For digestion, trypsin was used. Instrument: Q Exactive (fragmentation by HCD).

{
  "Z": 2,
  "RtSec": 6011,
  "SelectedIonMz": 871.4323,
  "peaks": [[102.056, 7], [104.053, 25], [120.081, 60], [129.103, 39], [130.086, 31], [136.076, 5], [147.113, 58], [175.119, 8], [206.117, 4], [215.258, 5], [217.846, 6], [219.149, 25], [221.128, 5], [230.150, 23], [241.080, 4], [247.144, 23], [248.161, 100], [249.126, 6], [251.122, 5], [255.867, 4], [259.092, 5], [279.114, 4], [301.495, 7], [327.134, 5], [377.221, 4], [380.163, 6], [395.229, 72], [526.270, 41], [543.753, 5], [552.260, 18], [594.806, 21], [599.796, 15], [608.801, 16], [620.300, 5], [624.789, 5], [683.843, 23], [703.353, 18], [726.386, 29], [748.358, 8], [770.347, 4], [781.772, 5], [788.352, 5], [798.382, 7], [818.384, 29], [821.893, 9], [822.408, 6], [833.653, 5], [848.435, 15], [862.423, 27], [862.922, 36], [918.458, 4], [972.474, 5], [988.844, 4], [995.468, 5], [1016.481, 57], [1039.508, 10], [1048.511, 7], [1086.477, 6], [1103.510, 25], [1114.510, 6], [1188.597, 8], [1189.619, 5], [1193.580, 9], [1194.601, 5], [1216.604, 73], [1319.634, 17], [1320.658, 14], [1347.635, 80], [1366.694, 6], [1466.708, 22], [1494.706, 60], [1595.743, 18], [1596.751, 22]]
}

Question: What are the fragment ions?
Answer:
147.113  y1 +K
248.161  y2 +T
395.229  y3 +F
526.270  y4 +M
726.386  y6 +SI
1039.508  y9 +PTN(+0.98)
683.843  y12(2+) +GNR
748.358  y13(2+) +E
821.893  y14(2+) +F
247.144  b2 +VF
703.353  b6
1016.481  b9 +PTN(+0.98)
1103.510  b10 +S
552.260  b10(2+)
1216.604  b11 +I
608.801  b11(2+)
1347.635  b12 +M
1494.706  b13 +F
1595.743  b14 +T
798.382  b14(2+)
129.103  y1-18
130.086  y1-17
230.150  y2-18
377.221  y3-18
1086.477  b10-17
543.753  b10-17(2+)
599.796  b11-18(2+)
219.149  a2
1188.597  a11
1319.634  a12
1466.708  a13
862.423  precursor-18(2+)
862.922  precursor-17(2+)
251.122  int(MF-28)
279.114  int(MF)
380.163  int(MFT)
102.056  E immonium
104.053  M immonium
120.081  F immonium
1596.751  b14 M+1

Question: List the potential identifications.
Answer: VFEGNRPTN(+0.98)SIMFTK
ID confidence: 0.95
Runners-up: none in contention

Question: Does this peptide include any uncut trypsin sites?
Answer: Missed sites: 0.

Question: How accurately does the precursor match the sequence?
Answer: The theoretical value, m/z 871.4325, yields a relative error of -0.3 ppm.

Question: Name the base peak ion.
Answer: The annotation at m/z 248.161 is y2, which stands for the last 2 residues (TK), charge 1+.